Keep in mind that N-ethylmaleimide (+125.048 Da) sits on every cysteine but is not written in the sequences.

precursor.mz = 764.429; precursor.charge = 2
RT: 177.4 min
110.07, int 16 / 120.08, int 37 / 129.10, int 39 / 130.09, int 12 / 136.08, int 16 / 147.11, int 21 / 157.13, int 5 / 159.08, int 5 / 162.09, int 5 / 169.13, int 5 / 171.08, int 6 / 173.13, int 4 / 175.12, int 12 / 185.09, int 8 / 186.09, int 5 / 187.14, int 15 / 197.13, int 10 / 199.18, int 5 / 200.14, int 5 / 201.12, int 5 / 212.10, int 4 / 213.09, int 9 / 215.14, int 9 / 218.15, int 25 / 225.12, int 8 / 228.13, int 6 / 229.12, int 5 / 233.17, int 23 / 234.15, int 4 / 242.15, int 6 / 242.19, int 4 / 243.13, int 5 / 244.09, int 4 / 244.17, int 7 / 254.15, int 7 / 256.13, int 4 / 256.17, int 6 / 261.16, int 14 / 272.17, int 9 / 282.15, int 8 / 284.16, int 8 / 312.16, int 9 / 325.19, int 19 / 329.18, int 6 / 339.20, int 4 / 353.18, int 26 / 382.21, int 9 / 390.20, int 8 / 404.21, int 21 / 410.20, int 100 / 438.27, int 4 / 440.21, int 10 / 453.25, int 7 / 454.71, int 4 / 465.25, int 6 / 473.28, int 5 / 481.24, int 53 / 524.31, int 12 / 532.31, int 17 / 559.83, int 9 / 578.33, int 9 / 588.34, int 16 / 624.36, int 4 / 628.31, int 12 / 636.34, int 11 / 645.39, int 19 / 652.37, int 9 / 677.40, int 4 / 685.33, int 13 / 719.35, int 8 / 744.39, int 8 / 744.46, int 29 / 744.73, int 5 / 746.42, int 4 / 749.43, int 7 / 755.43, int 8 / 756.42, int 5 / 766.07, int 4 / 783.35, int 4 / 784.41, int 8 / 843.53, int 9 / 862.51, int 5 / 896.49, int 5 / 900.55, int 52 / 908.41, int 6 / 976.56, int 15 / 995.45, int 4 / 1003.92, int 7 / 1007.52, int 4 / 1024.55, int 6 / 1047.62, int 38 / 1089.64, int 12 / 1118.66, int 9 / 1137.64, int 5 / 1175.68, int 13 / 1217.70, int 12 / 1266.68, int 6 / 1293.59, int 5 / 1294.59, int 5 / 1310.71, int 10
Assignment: (-17.03)-QLGAGAFGVVLKGEAK
Confidence: 99%
Calculated monoisotopic mass: 1526.8457 Da; Matched intensity: 62%; Precursor neutral mass: 1526.843 Da; Stretches of unproven order: Q1-L2, G13-E14
Fragment ions: 147.11 y1, 218.15 y2, 404.21 y4, 532.31 y5, 645.39 y6, 744.46 y7, 843.53 y8, 900.55 y9, 1047.62 y10, 524.31 y10^2+, 1118.66 y11, 559.83 y11^2+, 1175.68 y12, 588.34 y12^2+, 652.37 y14^2+, 225.12 b2, 282.15 b3, 353.18 b4, 410.20 b5, 481.24 b6, 628.31 b7, 685.33 b8, 784.41 b9, 1310.71 b14, 129.10 y1-H2O, 130.09 y1-NH3, 200.14 y2-H2O, 201.12 y2-NH3, 329.18 y3-H2O, 197.13 a2, 254.15 a3, 325.19 a4, 382.21 a5, 453.25 a6, 755.43 precursor-H2O^2+, 186.09 int(GAG), 242.15 int(LGA), 242.19 int(LK), 256.17 int(GVV), 120.08 F immonium

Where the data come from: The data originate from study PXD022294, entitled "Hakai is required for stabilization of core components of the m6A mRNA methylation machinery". Material from Drosophila melanogaster was analysed. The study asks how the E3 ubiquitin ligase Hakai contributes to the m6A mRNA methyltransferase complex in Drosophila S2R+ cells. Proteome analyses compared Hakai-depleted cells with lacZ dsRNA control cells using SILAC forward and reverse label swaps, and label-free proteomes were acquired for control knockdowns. Recorded for this sample: strain: S2R+; material: cells; genotype: control knockdown (lacZ dsRNA). Proteolytic enzyme: trypsin. Mass spectrometer: Q Exactive Plus. Fragmentation method: HCD.